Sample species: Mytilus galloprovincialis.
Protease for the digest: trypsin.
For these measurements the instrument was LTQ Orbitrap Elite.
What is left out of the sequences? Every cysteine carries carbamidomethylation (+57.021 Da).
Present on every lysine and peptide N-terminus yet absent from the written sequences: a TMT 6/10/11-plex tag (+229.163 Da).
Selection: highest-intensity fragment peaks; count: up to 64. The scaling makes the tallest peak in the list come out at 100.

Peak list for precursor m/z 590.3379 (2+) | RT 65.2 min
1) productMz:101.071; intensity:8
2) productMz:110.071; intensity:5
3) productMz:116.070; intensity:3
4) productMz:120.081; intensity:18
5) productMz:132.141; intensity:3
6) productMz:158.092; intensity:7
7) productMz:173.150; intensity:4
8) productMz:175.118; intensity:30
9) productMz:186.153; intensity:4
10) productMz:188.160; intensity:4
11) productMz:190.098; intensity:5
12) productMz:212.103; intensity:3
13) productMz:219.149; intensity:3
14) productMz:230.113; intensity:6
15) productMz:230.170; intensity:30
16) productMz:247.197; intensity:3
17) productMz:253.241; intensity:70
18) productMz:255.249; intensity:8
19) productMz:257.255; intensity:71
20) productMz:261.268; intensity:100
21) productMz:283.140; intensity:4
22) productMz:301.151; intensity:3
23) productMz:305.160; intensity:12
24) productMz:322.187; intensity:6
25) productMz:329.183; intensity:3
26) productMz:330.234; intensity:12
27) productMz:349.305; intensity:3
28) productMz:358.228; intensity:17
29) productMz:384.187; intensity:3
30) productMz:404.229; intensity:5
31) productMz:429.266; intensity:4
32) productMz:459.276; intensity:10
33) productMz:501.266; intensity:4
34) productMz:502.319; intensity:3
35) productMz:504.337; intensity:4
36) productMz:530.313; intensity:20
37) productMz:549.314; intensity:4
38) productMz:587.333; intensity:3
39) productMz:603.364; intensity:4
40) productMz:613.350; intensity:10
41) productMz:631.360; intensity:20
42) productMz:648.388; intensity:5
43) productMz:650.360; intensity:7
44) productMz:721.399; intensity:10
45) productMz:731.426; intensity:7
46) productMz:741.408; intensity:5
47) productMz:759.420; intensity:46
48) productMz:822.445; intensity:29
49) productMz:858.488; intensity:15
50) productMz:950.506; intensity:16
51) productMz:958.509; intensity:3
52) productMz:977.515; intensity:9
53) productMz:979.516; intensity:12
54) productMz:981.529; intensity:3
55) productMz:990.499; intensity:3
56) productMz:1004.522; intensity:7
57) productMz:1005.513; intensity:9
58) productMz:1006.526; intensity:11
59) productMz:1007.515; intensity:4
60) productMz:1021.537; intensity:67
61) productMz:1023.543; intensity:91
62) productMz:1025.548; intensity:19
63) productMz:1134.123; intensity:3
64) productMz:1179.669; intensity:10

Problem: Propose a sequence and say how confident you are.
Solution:
* QTATQVFR 0.99

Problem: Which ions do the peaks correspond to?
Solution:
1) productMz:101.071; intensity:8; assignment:imm(Q)
2) productMz:110.071; intensity:5; assignment:?
3) productMz:116.070; intensity:3; assignment:?
4) productMz:120.081; intensity:18; assignment:imm(F)
5) productMz:132.141; intensity:3; assignment:?
6) productMz:158.092; intensity:7; assignment:y(1)-NH3
7) productMz:173.150; intensity:4; assignment:?
8) productMz:175.118; intensity:30; assignment:y(1)
9) productMz:186.153; intensity:4; assignment:?
10) productMz:188.160; intensity:4; assignment:?
11) productMz:190.098; intensity:5; assignment:?
12) productMz:212.103; intensity:3; assignment:?
13) productMz:219.149; intensity:3; assignment:?
14) productMz:230.113; intensity:6; assignment:?
15) productMz:230.170; intensity:30; assignment:whole tag
16) productMz:247.197; intensity:3; assignment:?
17) productMz:253.241; intensity:70; assignment:?
18) productMz:255.249; intensity:8; assignment:?
19) productMz:257.255; intensity:71; assignment:?
20) productMz:261.268; intensity:100; assignment:?
21) productMz:283.140; intensity:4; assignment:int(ATQ-H2O)
22) productMz:301.151; intensity:3; assignment:int(ATQ)
23) productMz:305.160; intensity:12; assignment:y(2)-NH3
24) productMz:322.187; intensity:6; assignment:y(2)
25) productMz:329.183; intensity:3; assignment:int(TQV)
26) productMz:330.234; intensity:12; assignment:a(1)
27) productMz:349.305; intensity:3; assignment:?
28) productMz:358.228; intensity:17; assignment:b(1)
29) productMz:384.187; intensity:3; assignment:?
30) productMz:404.229; intensity:5; assignment:y(3)-NH3
31) productMz:429.266; intensity:4; assignment:?
32) productMz:459.276; intensity:10; assignment:b(2)
33) productMz:501.266; intensity:4; assignment:?
34) productMz:502.319; intensity:3; assignment:a(3)
35) productMz:504.337; intensity:4; assignment:?
36) productMz:530.313; intensity:20; assignment:b(3)
37) productMz:549.314; intensity:4; assignment:y(4)
38) productMz:587.333; intensity:3; assignment:?
39) productMz:603.364; intensity:4; assignment:a(4)
40) productMz:613.350; intensity:10; assignment:b(4)-H2O
41) productMz:631.360; intensity:20; assignment:b(4)
42) productMz:648.388; intensity:5; assignment:?
43) productMz:650.360; intensity:7; assignment:y(5)
44) productMz:721.399; intensity:10; assignment:y(6)
45) productMz:731.426; intensity:7; assignment:a(5)
46) productMz:741.408; intensity:5; assignment:b(5)-H2O
47) productMz:759.420; intensity:46; assignment:b(5)
48) productMz:822.445; intensity:29; assignment:y(7)
49) productMz:858.488; intensity:15; assignment:b(6)
50) productMz:950.506; intensity:16; assignment:?
51) productMz:958.509; intensity:3; assignment:?
52) productMz:977.515; intensity:9; assignment:?
53) productMz:979.516; intensity:12; assignment:?
54) productMz:981.529; intensity:3; assignment:?
55) productMz:990.499; intensity:3; assignment:?
56) productMz:1004.522; intensity:7; assignment:?
57) productMz:1005.513; intensity:9; assignment:?
58) productMz:1006.526; intensity:11; assignment:?
59) productMz:1007.515; intensity:4; assignment:?
60) productMz:1021.537; intensity:67; assignment:?
61) productMz:1023.543; intensity:91; assignment:?
62) productMz:1025.548; intensity:19; assignment:?
63) productMz:1134.123; intensity:3; assignment:?
64) productMz:1179.669; intensity:10; assignment:p

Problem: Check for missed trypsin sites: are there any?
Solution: There are none.